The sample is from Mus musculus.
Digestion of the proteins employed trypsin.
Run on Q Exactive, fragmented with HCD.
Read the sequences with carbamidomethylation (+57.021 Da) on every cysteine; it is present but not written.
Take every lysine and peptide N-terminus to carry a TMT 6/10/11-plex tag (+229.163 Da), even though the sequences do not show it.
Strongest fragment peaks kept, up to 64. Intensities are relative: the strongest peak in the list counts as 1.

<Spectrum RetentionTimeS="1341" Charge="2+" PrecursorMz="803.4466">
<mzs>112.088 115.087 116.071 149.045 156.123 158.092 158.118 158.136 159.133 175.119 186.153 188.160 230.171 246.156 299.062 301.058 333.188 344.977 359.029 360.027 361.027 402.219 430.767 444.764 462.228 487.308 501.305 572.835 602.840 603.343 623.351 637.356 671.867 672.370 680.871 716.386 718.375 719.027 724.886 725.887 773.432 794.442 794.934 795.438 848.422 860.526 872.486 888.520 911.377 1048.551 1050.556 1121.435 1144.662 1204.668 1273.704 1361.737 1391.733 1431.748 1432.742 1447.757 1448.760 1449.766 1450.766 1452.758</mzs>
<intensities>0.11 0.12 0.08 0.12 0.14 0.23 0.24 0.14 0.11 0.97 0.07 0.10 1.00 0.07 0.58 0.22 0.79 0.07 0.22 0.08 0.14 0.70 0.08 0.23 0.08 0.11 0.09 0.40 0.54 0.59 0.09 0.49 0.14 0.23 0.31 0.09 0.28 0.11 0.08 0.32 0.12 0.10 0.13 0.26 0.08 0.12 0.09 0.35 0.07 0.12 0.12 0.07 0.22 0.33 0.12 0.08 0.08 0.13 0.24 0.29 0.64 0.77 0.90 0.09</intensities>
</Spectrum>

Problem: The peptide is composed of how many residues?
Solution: Residue count: 10.

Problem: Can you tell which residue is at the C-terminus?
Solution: Arginine (R)

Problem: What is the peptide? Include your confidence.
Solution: GDKEIE(me)ESAR (prob. 0.90)

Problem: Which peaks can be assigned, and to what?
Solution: immonium R-17 = 112.088, y1-17 = 158.092, y1 = 175.119, whole tag = 230.171, y2 = 246.156, y3 = 333.188, b2 = 402.219, y4 = 462.228, int KE = 487.308, b5(2+) = 501.305, b6(2+) = 572.835, y8(2+) = 602.840, y8(2+) isotope = 603.343, b7(2+) = 637.356, b8-18(2+) = 671.867, b8(2+) = 680.871, b9(2+) = 716.386, y6 = 718.375, prec-18(2+) = 794.442, prec-17(2+) = 794.934, a4 = 860.526, b4 = 888.520, b6 = 1144.662, y8 = 1204.668, b7 = 1273.704